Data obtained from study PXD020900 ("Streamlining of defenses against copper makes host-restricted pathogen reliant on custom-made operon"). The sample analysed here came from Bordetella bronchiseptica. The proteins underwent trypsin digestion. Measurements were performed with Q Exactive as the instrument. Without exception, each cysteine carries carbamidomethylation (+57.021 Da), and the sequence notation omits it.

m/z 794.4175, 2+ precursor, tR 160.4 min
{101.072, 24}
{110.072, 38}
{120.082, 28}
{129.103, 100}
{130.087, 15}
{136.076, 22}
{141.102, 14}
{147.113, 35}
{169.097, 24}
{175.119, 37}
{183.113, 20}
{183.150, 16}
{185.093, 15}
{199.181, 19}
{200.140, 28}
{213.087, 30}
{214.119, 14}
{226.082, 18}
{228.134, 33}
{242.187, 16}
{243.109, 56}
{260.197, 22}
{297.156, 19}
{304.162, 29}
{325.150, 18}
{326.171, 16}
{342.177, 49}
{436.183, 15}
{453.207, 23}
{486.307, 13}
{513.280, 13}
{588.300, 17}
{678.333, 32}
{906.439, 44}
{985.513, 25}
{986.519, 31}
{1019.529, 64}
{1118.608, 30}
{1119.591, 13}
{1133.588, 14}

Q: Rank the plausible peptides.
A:
  AGVNQVLIDSTDDLK, probability 0.99

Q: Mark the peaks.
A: a2 = 101.07 | y1-H2O = 129.10 | y1-NH3 = 130.09 | y1 = 147.11 | a3 = 200.14 | b3 = 228.13 | y2-H2O = 242.19 | y2 = 260.20 | b4-NH3 = 325.15 | b4 = 342.18 | b5-NH3 = 453.21 | y6 = 678.33 | y8 = 906.44 | y9 = 1019.53 | y10 = 1118.61

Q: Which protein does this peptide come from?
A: Phenylacetic acid degradation protein paaN (paaN, A0ABR4RAE5), residues 310 to 324.

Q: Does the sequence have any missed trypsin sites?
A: No, none.